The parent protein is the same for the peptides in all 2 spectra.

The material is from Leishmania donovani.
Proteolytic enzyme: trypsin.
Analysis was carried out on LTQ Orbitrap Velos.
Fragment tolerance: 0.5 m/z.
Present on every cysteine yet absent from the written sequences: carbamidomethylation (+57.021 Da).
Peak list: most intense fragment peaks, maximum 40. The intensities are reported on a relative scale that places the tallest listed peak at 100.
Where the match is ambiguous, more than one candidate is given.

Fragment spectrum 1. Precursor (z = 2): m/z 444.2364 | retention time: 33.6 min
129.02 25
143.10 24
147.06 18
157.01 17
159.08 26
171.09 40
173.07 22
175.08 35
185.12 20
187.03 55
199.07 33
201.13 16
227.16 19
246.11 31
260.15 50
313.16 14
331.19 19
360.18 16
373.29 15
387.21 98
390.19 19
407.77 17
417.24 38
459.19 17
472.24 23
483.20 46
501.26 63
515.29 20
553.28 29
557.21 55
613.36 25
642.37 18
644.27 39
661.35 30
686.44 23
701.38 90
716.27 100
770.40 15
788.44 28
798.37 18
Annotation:
- y(3), 387.21
- y(7), 701.38
- b(6), 501.26
- y(5), 557.21
- b(2), 187.03
- b(6)-H2O or y(4)-NH3, 483.20
- y(6), 644.27
- y(1), 175.08
- y(8), 788.44
- a(2), 159.08
- b(4), 331.19
- y(1)-H2O, 157.01
- a(5), 360.18
- y(8)-H2O, 770.40
- b(4)-H2O, 313.16
Leading candidate: VSGSGLPDR
Chance of being right: 0.99
Alternatives: none found

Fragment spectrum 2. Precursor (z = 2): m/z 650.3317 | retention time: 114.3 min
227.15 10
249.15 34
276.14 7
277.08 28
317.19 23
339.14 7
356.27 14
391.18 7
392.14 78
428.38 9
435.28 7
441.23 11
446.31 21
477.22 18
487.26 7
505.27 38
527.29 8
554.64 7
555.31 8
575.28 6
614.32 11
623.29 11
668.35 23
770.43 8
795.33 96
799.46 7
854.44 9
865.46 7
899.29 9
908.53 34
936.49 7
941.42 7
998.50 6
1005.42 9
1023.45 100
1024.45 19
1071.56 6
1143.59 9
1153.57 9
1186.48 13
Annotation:
- y(9), 1023.45
- y(7), 795.33
- b(3), 392.14
- b(4), 505.27
- y(8), 908.53
- a(2), 249.15
- b(2), 277.08
- y(3), 317.19
- b(5), 668.35
- y(4), 446.31
- y(9) 13C, 1024.45
- a(4), 477.22
- y(10), 1186.48
- y(6)-H2O, 614.32
- b(7), 854.44
- y(9)-H2O, 1005.42
- b(10), 1153.57
- b(4)-H2O, 487.26
- y(5), 575.28
Leading candidate: IYDLYGEEGLK
Chance of being right: 0.99
Alternatives: none found

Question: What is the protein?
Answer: Chaperone protein DNAj, putative (CGC20_19020, A0A3S7XC21).

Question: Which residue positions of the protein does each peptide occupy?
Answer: IYDLYGEEGLK (65-75), VSGSGLPDR (304-312).

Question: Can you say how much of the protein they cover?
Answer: 6% (20 of 345 residues).